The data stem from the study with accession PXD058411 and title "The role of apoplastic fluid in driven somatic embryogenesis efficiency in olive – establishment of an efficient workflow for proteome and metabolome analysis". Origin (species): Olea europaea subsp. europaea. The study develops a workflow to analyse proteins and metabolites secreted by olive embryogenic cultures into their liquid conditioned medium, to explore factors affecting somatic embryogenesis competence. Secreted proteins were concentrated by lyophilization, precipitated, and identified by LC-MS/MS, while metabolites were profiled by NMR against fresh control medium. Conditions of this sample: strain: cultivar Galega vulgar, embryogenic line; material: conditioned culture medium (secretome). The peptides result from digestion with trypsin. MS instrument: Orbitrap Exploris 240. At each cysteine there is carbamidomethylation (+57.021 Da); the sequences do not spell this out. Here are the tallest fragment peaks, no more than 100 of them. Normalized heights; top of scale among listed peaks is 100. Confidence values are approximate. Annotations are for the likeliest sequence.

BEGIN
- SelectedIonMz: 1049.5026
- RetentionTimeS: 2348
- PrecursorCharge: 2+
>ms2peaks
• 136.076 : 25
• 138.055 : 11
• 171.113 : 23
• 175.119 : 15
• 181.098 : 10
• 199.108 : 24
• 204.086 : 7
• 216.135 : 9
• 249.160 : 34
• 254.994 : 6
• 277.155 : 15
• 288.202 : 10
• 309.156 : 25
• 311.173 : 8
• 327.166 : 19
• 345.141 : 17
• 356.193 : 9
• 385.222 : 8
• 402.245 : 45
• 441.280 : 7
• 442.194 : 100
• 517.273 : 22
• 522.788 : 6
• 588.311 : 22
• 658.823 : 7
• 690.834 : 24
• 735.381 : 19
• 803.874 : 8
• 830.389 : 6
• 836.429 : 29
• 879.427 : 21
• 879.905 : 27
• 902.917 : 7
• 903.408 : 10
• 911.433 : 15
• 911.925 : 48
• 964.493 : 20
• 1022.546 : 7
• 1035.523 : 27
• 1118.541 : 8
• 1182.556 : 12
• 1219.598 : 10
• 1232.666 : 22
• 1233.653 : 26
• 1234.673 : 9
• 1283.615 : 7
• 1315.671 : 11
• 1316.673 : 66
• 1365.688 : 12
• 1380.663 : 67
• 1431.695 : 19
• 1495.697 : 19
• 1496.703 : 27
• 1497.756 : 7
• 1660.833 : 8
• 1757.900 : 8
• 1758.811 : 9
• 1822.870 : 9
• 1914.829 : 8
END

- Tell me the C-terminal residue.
  The residue is arginine (R).

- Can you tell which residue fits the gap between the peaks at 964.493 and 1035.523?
  The spacing comes out at 71.030. That corresponds to alanine (A), residue mass 71.037.

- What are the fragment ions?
  immonium Y at 136.076, int PT-CO at 171.113, y(1) at 175.119, int PT-H2O at 181.098, int PT at 199.108, a(2) at 249.160, b(2) at 277.155, y(2) at 288.202, int PTQ-H2O at 309.156, int PTQ at 327.166, int TQD at 345.141, b(3)-H2O at 356.193, y(3)-NH3 at 385.222, y(3) at 402.245, int PTQD at 442.194, y(4) at 517.273, y(5) at 588.311, y(12)^2+ at 690.834, y(6) at 735.381, y(14)-NH3^2+ at 803.874, y(7) at 836.429, y(16)-CH4SO^2+ at 879.427, y(16)-NH3^2+ at 902.917, y(16)^2+ at 911.433, y(8) at 964.493, y(9) at 1035.523, y(10) at 1182.556, y(11) at 1283.615, y(12) at 1380.663, y(13)-CH4SO at 1431.695, y(13) at 1495.697, y(13) M+1 at 1496.703

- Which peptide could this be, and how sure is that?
  LYPTQDPTM[+15.9949]AQTFAN[+0.9840]NLR
Confidence: very high, 98%

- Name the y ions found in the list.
  y1, y2, y3, y4, y5, y6, y7, y8, y9, y10, y11, y12, y13 and y16.